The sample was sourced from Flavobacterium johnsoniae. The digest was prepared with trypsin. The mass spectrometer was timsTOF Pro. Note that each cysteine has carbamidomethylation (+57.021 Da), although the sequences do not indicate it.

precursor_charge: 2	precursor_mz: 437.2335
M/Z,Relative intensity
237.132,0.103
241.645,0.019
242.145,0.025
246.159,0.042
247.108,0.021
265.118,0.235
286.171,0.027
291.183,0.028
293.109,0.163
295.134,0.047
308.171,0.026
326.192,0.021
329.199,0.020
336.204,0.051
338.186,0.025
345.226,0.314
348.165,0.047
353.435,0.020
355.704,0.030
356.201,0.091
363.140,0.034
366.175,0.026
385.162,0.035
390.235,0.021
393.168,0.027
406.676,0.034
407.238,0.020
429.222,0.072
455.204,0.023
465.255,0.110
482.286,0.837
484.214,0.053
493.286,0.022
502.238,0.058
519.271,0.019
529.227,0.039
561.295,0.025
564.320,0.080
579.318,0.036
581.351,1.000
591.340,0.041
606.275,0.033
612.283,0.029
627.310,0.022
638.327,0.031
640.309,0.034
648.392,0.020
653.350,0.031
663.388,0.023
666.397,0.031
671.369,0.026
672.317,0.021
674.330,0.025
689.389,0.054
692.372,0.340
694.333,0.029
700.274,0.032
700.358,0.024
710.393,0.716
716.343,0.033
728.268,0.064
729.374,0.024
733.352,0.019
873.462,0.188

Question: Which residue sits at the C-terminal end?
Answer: R, arginine.

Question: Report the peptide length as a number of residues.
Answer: Peptide length = 7 residues.

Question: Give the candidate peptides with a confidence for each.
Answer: YEVHVAR (0.99)

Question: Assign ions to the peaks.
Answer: y4^2 (241.645), y2 (246.159), a2 (265.118), y5^2 (291.183), b2 (293.109), internal-HVA (308.171), internal-VHV (336.204), y3 (345.226), y6^2 (355.704), y4-17 (465.255), y4 (482.286), y5-17 (564.320), y5 (581.351), y6-18 (692.372), y6 (710.393), prec (873.462)

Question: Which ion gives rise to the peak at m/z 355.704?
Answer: m/z 355.704 represents y6^2, namely the last 6 residues (EVHVAR), charge 2+.

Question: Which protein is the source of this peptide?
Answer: Endothelin-converting enzyme/putative endopeptidase (SAMN05444388_108136, A0A1M5RHI3), residues 216 to 222.